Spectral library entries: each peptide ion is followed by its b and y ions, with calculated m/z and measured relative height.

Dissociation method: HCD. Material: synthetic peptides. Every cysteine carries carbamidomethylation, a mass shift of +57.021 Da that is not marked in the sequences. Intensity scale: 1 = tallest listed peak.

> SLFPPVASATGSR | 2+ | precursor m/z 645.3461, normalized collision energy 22
175.119 / 0.01 y1
201.123 / 0.05 b2
348.192 / 0.06 b3
420.220 / 0.01 y4
423.227 / 0.01 y9 2+
445.245 / 0.01 b4
471.754 / 1.00 y10 2+
491.257 / 0.01 y5
542.297 / 0.01 b5
545.288 / 0.21 y11 2+
578.289 / 0.01 y6
641.366 / 0.01 b6
649.326 / 0.02 y7
712.403 / 0.01 b7
845.448 / 0.07 y9
942.500 / 0.19 y10
1089.569 / 0.02 y11

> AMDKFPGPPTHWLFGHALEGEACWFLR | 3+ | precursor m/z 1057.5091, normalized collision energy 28
175.119 / 0.37 y1
391.194 / 0.17 y5 2+
446.207 / 0.37 b4
593.275 / 1.00 b5
773.367 / 0.17 y13 2+
852.419 / 0.24 y6
910.440 / 0.12 b16 2+
945.959 / 0.14 b17 2+
996.483 / 0.11 y16 2+
1038.483 / 0.32 y8
1167.525 / 0.23 y9
1212.589 / 0.29 y20 2+
1241.100 / 0.16 y21 2+
1280.609 / 0.44 y10
1289.626 / 1.00 y22 2+
1351.646 / 0.20 y11
1365.641 / 0.22 b12
1488.705 / 0.13 y12
1545.727 / 0.19 y13

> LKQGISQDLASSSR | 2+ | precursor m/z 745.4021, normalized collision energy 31
175.119 / 0.07 y1
242.186 / 0.42 b2
262.151 / 0.03 y2
349.183 / 0.07 y3
370.245 / 0.37 b3
427.266 / 0.10 b4
432.215 / 0.01 y8 2+
436.215 / 0.17 y4
507.252 / 0.21 y5
540.350 / 0.12 b5
620.336 / 0.28 y6
624.813 / 0.17 y12 2+
627.382 / 0.03 b6
688.860 / 0.52 y13 2+
735.363 / 0.25 y7
755.441 / 0.02 b7
863.422 / 0.21 y8
870.468 / 0.06 b8
950.454 / 1.00 y9
983.552 / 0.02 b9
1054.589 / 0.02 b10
1063.538 / 0.17 y10
1120.559 / 0.86 y11
1141.621 / 0.02 b11
1248.618 / 0.67 y12

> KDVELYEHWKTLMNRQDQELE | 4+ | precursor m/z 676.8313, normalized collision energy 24
148.060 / 0.51 y1
244.129 / 0.02 b2
261.145 / 0.18 y2
585.324 / 0.02 b5
596.631 / 0.02 b14 3+
664.835 / 0.02 b10 2+
691.351 / 0.02 b16 3+
729.693 / 0.05 b17 3+
771.901 / 0.04 b12 2+
772.379 / 0.12 b18 3+
815.394 / 1.00 b19 3+
853.088 / 0.38 b20 3+
859.408 / 0.03 y20 3+
877.430 / 0.04 b7
1222.587 / 0.03 b19 2+

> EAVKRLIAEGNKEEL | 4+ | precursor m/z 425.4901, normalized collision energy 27
132.102 / 1.00 y1
201.087 / 0.26 b2
405.763 / 0.05 b7 2+
441.282 / 0.12 b8 2+
480.272 / 0.49 b13 3+
505.803 / 0.12 b9 2+
518.282 / 0.35 y4
523.286 / 0.57 b14 3+
534.314 / 0.13 b10 2+
591.336 / 0.50 b11 2+
632.325 / 0.11 y5
655.383 / 0.10 b12 2+
689.346 / 0.05 y6
719.904 / 0.05 b13 2+
810.520 / 0.07 b7
881.557 / 0.04 b8

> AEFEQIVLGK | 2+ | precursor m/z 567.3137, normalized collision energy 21
147.113 / 0.04 y1
201.087 / 0.89 b2
204.134 / 0.46 y2
317.218 / 0.34 y3
329.218 / 0.01 y6 2+
348.155 / 0.15 b3
393.740 / 0.01 y7 2+
416.287 / 0.19 y4
467.274 / 1.00 y8 2+
477.198 / 0.09 b4
529.371 / 0.13 y5
531.795 / 0.07 y9 2+
605.257 / 0.06 b5
657.429 / 0.26 y6
718.341 / 0.11 b6
786.472 / 0.31 y7
817.409 / 0.16 b7
930.493 / 0.16 b8
933.540 / 0.92 y8
987.515 / 0.02 b9
1062.583 / 0.01 y9

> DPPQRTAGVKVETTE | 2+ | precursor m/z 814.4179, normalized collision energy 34
148.060 / 0.06 y1
213.087 / 0.06 b2
249.108 / 0.17 y2
310.140 / 0.01 b3
350.156 / 0.05 y3
412.206 / 0.01 b8 2+
461.741 / 0.01 b9 2+
479.198 / 0.03 y4
525.788 / 0.02 b10 2+
575.322 / 0.06 b11 2+
578.267 / 0.02 y5
594.299 / 0.01 b5
639.844 / 0.02 b12 2+
659.852 / 0.01 y12 2+
690.367 / 0.02 b13 2+
706.362 / 0.07 y6
708.378 / 0.18 y13 2+
740.891 / 0.01 b14 2+
756.904 / 1.00 y14 2+
766.384 / 0.02 b7
805.430 / 0.03 y7
823.406 / 0.02 b8
862.452 / 0.01 y8
922.474 / 0.10 b9
1050.569 / 0.02 b10
1149.637 / 0.01 b11
1190.638 / 0.01 y11
1318.696 / 0.01 y12
1415.749 / 0.02 y13

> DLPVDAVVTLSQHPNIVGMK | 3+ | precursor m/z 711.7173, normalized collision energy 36
147.113 / 0.38 y1
229.118 / 0.47 b2
278.153 / 0.11 y2
326.171 / 0.19 b3
335.175 / 0.53 y3
379.715 / 0.02 y7 2+
425.239 / 0.03 b4
434.243 / 0.25 y4
448.245 / 0.14 y8 2+
512.274 / 0.03 y9 2+
547.327 / 0.05 y5
555.790 / 0.20 y10 2+
611.304 / 0.03 b6
612.332 / 0.23 y11 2+
661.370 / 0.07 y6
662.856 / 0.46 y12 2+
710.372 / 0.02 b7
712.390 / 0.75 y13 2+
736.891 / 0.03 b14 2+
758.423 / 1.00 y7
761.924 / 0.26 y14 2+
797.443 / 0.23 y15 2+
854.956 / 0.80 y16 2+
895.482 / 0.37 y8
904.490 / 0.24 y17 2+
953.017 / 0.24 y18 2+
1023.540 / 0.10 y9
1110.572 / 0.33 y10
1223.656 / 0.12 y11
1324.704 / 0.17 y12
1423.773 / 0.04 y13

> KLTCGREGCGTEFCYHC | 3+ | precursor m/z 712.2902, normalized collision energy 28
179.048 / 0.29 y1
242.186 / 0.12 b2
316.107 / 0.36 y2
343.234 / 0.03 b3
479.171 / 0.07 y3
531.745 / 0.02 b9 2+
560.255 / 0.03 b10 2+
639.201 / 0.06 y4
675.300 / 0.11 b12 2+
748.835 / 0.08 b13 2+
786.270 / 0.10 y5
788.292 / 0.02 y12 2+
816.803 / 0.08 y13 2+
828.850 / 0.14 b14 2+
896.818 / 0.16 y14 2+
910.382 / 0.14 b15 2+
947.342 / 1.00 y15 2+
978.911 / 0.07 b16 2+
1003.884 / 0.55 y16 2+
1073.381 / 0.03 y8
1290.434 / 0.03 y10

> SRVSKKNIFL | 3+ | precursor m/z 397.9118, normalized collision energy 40
132.102 / 1.00 y1
215.624 / 0.04 b4 2+
244.140 / 0.68 b2
279.170 / 0.16 y2
279.672 / 0.03 b5 2+
343.209 / 0.26 b3
343.719 / 0.49 b6 2+
400.741 / 0.81 b7 2+
430.241 / 0.36 b4
457.283 / 0.16 b8 2+
530.817 / 0.02 b9 2+
558.336 / 0.88 b5
686.431 / 0.40 b6
800.474 / 0.21 b7
913.558 / 0.02 b8

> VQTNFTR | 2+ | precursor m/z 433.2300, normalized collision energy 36
175.119 / 0.35 y1
228.134 / 0.16 b2
276.167 / 0.17 y2
329.182 / 0.01 b3
423.235 / 0.17 y3
537.278 / 0.24 y4
638.326 / 1.00 y5
766.384 / 0.20 y6

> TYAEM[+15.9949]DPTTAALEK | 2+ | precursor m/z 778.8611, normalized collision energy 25
147.113 / 0.15 y1
265.118 / 0.92 b2
276.155 / 0.26 y2
336.155 / 0.46 b3
389.239 / 0.26 y3
415.735 / 0.04 y8 2+
460.277 / 0.27 y4
465.198 / 0.26 b4
473.248 / 0.02 y9 2+
531.314 / 0.15 y5
546.766 / 0.23 y10 2+
611.287 / 0.16 y11 2+
612.233 / 0.12 b5
632.361 / 0.12 y6
646.806 / 0.82 y12 2+
727.260 / 0.24 b6
728.337 / 0.15 y13 2+
733.409 / 0.06 y7
824.313 / 0.01 b7
830.462 / 1.00 y8
925.361 / 0.01 b8
945.489 / 0.58 y9
1026.408 / 0.01 b9
1092.524 / 0.44 y10
1097.446 / 0.03 b10
1168.483 / 0.04 b11
1221.567 / 0.31 y11
1292.604 / 0.49 y12
1410.609 / 0.02 b13

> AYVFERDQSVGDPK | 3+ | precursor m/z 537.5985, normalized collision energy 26
147.113 / 0.04 y1
235.108 / 0.46 b2
244.166 / 0.95 y2
334.176 / 0.10 b3
416.214 / 0.02 y4
481.245 / 0.01 b4
501.254 / 0.03 y9 2+
505.241 / 0.01 b8 2+
515.282 / 0.02 y5
548.757 / 0.02 b9 2+
565.775 / 0.13 y10 2+
602.314 / 0.02 y6
639.310 / 0.72 y11 2+
684.315 / 0.01 b12 2+
688.844 / 1.00 y12 2+
730.373 / 0.01 y7
770.376 / 0.06 y13 2+
845.400 / 0.01 y8
1009.474 / 0.01 b8
1096.506 / 0.02 b9

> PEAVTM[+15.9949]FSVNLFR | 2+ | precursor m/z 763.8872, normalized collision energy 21
175.119 / 0.24 y1
227.103 / 0.65 b2
298.140 / 0.58 b3
322.187 / 0.31 y2
397.208 / 0.96 b4
435.271 / 0.21 y3
498.256 / 0.19 b5
549.314 / 0.29 y4
650.840 / 0.36 y11 2+
715.361 / 0.19 y12 2+
735.415 / 0.68 y6
792.360 / 0.25 b7
882.483 / 0.63 y7
1029.519 / 0.52 y8
1130.566 / 1.00 y9
1229.635 / 0.26 y10
1300.672 / 0.48 y11